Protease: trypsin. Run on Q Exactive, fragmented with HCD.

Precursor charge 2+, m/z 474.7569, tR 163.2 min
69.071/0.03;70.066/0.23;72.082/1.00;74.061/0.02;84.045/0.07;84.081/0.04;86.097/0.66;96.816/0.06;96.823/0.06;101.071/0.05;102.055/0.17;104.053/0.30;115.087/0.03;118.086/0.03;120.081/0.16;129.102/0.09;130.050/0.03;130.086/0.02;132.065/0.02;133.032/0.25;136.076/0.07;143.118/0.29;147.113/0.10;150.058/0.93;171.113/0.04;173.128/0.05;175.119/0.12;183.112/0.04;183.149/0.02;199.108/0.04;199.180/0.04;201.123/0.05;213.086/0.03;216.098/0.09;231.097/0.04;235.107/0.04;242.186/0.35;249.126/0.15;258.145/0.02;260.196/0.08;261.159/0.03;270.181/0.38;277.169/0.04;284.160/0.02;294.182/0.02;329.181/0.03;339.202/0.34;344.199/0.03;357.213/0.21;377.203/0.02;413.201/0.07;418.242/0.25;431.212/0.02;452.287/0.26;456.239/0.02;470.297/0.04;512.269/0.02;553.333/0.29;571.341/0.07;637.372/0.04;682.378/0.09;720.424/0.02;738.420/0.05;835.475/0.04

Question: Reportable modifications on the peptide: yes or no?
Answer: Yes, the peptide is modified: carbamidomethylation on the N-terminus.

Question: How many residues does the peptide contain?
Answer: The peptide has 8 residues.

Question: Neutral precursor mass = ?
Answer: The value is 947.499 Da, the product of (m/z − 1.00728) and 2.

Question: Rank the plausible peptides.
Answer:
* (+57.02)-IVSITEVM (prob. 90%)

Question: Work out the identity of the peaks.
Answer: {"150.058": "y1", "249.126": "y2", "171.113": "b1", "270.181": "b2", "357.213": "b3", "470.297": "b4", "571.341": "b5", "339.202": "b3-H2O", "452.287": "b4-H2O", "553.333": "b5-H2O", "682.378": "b6-H2O", "143.118": "a1", "242.186": "a2", "173.128": "internal SI-CO", "183.112": "internal SI-H2O", "201.123": "internal SI", "213.086": "internal TE-H2O", "231.097": "internal TE", "431.212": "internal SITE", "72.082": "imm(V)", "74.061": "imm(T)", "84.045": "imm(E-H2O)", "86.097": "imm(L/I)", "102.055": "imm(E)", "104.053": "imm(M)"}

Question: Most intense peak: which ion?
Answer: The signal at m/z 72.082 corresponds to imm(V), namely the immonium ion of valine.

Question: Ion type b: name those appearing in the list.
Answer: b1, b2, b3, b4 and b5.